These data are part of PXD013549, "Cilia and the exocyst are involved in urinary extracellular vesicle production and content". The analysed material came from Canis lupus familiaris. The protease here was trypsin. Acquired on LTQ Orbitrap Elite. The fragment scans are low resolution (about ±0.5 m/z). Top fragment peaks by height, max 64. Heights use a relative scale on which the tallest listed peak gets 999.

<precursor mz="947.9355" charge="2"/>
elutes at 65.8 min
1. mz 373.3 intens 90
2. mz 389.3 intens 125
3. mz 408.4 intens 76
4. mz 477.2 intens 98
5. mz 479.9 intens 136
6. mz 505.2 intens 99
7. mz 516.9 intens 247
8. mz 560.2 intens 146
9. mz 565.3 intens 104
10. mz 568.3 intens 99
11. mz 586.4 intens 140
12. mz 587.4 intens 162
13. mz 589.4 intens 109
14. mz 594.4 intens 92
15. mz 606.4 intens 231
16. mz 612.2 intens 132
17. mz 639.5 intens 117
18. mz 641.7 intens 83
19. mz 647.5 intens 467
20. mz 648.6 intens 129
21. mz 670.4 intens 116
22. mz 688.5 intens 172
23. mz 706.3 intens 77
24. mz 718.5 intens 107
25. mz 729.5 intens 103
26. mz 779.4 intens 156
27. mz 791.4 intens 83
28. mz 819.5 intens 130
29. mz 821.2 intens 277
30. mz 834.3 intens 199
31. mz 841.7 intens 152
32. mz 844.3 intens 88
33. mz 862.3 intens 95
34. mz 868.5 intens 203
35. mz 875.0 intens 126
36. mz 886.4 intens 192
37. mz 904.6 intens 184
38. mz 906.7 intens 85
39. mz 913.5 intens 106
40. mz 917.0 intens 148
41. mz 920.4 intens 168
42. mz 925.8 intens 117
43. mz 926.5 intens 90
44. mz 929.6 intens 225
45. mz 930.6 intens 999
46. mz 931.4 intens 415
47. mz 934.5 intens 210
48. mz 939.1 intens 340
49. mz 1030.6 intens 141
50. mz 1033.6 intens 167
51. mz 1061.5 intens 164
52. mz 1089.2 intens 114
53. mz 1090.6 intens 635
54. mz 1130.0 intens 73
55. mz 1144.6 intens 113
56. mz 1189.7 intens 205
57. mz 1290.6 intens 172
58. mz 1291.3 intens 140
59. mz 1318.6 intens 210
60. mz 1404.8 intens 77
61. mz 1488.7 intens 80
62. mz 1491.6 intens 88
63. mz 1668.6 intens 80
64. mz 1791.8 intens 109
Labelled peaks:
389.3	y3-NH3+
560.2	y5+
587.4	b5-H2O+
688.5	b6-H2O+
706.3	b6+
834.3	y7+
939.1	prec-H2O++
1033.6	y9+
1061.5	b10+
1090.6	y10+
1189.7	y11+
1290.6	y12+
1318.6	b12-NH3+
1404.8	a13+
Ranked matches: {"[Carbamidomethyl]-SPYTVTVGQAC[Carbamidomethyl]NPGAC[Carbamidomethyl]R": "30%", "none of these": "70%"}
Observed mass: 1893.856 Da